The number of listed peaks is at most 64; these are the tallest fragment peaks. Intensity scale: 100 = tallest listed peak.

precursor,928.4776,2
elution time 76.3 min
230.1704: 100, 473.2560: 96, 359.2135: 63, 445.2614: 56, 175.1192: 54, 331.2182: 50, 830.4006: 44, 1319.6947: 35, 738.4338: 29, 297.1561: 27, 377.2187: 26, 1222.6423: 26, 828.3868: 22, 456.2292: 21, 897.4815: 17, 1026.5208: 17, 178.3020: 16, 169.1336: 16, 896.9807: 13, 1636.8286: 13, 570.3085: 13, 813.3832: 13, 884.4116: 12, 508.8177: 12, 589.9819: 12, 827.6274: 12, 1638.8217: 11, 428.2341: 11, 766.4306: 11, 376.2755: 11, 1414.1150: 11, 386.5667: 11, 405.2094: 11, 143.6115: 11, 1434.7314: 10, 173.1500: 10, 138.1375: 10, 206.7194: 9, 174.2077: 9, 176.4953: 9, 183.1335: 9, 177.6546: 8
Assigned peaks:
mz,ion
175.1192,y1 +R
405.2094,y3 +TE
830.4006,y7
359.2135,b1 +(tmt)-E
473.2560,b2 +N
570.3085,b3 +P
766.4306,b5 +PV
1026.5208,y9-CH4SO
1222.6423,y11-CH4SO
1319.6947,y12-CH4SO
456.2292,b2-NH3
331.2182,a1
445.2614,a2
738.4338,a5
297.1561,internal PAQ
230.1704,intact tag
Top hit: (tmt)-ENPPVM(ox)LPAQETER
Confidence: 99%
PTMs: a TMT 6/10/11-plex tag on the N-terminus and oxidation on M6 | Molecular formula: C76[13C]4H131N20[15N]O27S | Precursor mass error: +3.1 ppm | Matched intensity: 67% | Bonds covered: 7 of 13 | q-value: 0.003 | Protein match: Chaperone Ric-8A (Ric8a, Q3TIR3) | Order not fixed by the main ion series: P4-V5, M6-L7, P8-E11, T12-E13

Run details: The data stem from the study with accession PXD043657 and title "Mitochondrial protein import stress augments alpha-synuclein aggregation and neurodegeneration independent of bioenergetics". The material is from Mus musculus. Conditions of this sample: material: spinal cord, Triton X-100 insoluble fraction; extract: 0.5% Triton X-100 insoluble fraction. Proteolytic enzyme: trypsin. Data acquired on Orbitrap Fusion Lumos.